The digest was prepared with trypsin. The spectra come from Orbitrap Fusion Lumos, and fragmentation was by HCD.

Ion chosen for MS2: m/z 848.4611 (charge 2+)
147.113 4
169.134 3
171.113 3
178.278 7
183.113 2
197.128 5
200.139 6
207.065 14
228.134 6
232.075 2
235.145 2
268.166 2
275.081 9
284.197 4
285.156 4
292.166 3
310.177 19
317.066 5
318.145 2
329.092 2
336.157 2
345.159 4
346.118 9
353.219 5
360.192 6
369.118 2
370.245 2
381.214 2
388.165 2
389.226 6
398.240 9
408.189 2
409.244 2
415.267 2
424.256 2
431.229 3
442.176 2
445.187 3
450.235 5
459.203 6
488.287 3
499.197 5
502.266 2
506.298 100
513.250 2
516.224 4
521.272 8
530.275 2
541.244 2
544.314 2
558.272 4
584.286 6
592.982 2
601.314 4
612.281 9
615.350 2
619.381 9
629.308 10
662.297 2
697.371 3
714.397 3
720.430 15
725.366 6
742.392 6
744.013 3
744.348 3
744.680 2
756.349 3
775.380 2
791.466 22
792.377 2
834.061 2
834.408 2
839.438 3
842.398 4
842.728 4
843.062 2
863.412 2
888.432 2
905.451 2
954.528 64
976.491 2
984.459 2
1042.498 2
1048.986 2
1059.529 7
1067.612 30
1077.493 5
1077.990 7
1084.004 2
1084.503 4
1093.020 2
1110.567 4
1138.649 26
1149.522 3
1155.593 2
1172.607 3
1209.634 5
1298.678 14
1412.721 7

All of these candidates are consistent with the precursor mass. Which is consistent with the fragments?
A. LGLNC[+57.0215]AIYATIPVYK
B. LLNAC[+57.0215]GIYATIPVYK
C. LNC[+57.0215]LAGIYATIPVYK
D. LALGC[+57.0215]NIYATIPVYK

A, i.e. LGLNC[+57.0215]AIYATIPVYK. The number of matched b and y ions is 20 for A, 13 for B, 15 for C and 13 for D.

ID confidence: firm
Peaks accounted for: 147.113 (y1 +K), 310.177 (y2 +Y), 409.244 (y3 +V), 506.298 (y4 +P), 619.381 (y5 +I), 720.430 (y6 +T), 791.466 (y7 +A), 954.528 (y8 +Y), 1067.612 (y9 +I), 1138.649 (y10 +A), 1298.678 (y11 +C[+57.0215]), 1412.721 (y12 +N), 171.113 (b2 +LG), 284.197 (b3 +L), 398.240 (b4 +N), 558.272 (b5 +C[+57.0215]), 629.308 (b6 +A), 742.392 (b7 +I), 905.451 (b8 +Y), 976.491 (b9 +A), 292.166 (y2-H2O), 488.287 (y4-H2O), 381.214 (b4-NH3), 541.244 (b5-NH3), 612.281 (b6-NH3), 725.366 (b7-NH3), 888.432 (b8-NH3), 1059.529 (b10-H2O), 1172.607 (b11-H2O), 370.245 (a4), 530.275 (a5), 601.314 (a6), 714.397 (a7), 169.134 (PV-CO internal), 197.128 (PV internal), 200.139 (LN-CO internal), 228.134 (LN internal), 232.075 (C[+57.0215]A internal), 275.081 (NC[+57.0215] internal), 285.156 (GLN internal), 318.145 (YAT-H2O internal), 336.157 (YAT internal), 345.159 (C[+57.0215]AI internal), 346.118 (NC[+57.0215]A internal), 360.192 (PVY internal), 388.165 (LNC[+57.0215] internal), 445.187 (GLNC[+57.0215] internal), 459.203 (LNC[+57.0215]A internal)